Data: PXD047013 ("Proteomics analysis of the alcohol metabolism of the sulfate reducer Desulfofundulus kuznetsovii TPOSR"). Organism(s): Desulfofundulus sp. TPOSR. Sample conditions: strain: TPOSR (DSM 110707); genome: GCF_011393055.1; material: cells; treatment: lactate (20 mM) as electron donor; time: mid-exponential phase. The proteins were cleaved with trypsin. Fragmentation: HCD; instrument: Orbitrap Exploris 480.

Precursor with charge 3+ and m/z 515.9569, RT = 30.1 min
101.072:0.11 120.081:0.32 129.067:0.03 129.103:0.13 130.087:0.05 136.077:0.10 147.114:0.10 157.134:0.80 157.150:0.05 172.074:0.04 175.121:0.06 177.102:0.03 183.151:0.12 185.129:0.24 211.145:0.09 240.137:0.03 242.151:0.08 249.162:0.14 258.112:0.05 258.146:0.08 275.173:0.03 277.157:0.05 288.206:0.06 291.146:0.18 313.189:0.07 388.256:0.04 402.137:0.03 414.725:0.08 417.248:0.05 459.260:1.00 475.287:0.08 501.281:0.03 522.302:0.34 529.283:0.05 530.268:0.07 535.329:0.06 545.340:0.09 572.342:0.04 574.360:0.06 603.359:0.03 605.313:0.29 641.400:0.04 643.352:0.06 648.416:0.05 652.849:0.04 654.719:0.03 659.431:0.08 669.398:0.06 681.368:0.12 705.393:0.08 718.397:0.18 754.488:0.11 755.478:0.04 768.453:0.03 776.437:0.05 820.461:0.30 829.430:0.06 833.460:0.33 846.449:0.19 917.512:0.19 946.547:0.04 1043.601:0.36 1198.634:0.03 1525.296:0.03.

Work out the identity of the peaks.
| m/z | ion |
|---|---|
| 147.114 | y1 +K |
| 475.287 | y4 +AKE |
| 574.360 | y5 +V |
| 705.393 | y6 +M |
| 776.437 | y7 +A |
| 833.460 | y8 +G |
| 946.547 | y9 +I |
| 1043.601 | y10 +P |
| 522.302 | y10++ |
| 681.368 | y14++ |
| 185.129 | b2 +AL |
| 242.151 | b3 +G |
| 129.103 | y1-H2O |
| 130.087 | y1-NH3 |
| 258.146 | y2-H2O |
| 157.134 | a2 |
| 101.072 | GA-CO internal |
| 129.067 | GA internal |
| 172.074 | GGG internal |
| 183.151 | PI-CO internal |
| 211.145 | PI internal |
| 120.081 | imm. F |

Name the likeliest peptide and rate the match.
ALGGGFPIGAMVAKEK (99%)
Likely also present: AIQLGMELR/2 at m/z 515.79, with y1 175.121, y2 288.206, b3 313.189, y3 417.248, y5 605.313, y6 718.397, y7 846.449